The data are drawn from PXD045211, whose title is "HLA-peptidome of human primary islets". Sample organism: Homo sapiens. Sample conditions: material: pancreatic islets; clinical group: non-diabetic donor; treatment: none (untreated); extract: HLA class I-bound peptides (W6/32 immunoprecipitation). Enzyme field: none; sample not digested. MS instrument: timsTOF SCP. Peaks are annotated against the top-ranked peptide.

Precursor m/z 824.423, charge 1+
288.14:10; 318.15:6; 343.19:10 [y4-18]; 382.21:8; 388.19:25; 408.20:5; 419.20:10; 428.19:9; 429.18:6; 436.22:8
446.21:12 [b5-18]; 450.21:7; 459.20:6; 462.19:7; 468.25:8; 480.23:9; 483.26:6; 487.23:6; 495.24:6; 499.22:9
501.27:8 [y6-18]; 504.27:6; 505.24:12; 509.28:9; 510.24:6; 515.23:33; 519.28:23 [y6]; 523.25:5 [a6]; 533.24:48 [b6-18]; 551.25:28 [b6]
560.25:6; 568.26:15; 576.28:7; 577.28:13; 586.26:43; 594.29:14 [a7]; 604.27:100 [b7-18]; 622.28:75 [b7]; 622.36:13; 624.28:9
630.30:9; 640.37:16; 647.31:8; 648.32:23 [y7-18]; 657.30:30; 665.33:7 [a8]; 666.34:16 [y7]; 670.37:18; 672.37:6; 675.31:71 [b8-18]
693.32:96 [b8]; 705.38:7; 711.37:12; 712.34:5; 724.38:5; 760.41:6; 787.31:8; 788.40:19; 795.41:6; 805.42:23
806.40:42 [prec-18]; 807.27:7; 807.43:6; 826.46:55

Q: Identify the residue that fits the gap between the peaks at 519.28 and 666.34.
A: gap=147.06; residue=phenylalanine (F); residue mass=147.07

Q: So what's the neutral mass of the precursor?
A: The value is 823.416 Da, the product of (m/z − 1.00728) and 1.

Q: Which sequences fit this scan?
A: ASFTGSAAI
Conf.: high
Other contenders: -

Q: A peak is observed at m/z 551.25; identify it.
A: Identity of m/z 551.25: b6 - the first 6 residues (ASFTGS), charge 1+.

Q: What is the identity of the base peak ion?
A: The identity of the m/z 604.27 peak is b7-18: the first 7 residues (ASFTGSA), charge 1+ after loss of water.

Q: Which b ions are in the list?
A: b6, b7 and b8.

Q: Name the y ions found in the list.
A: y6 and y7.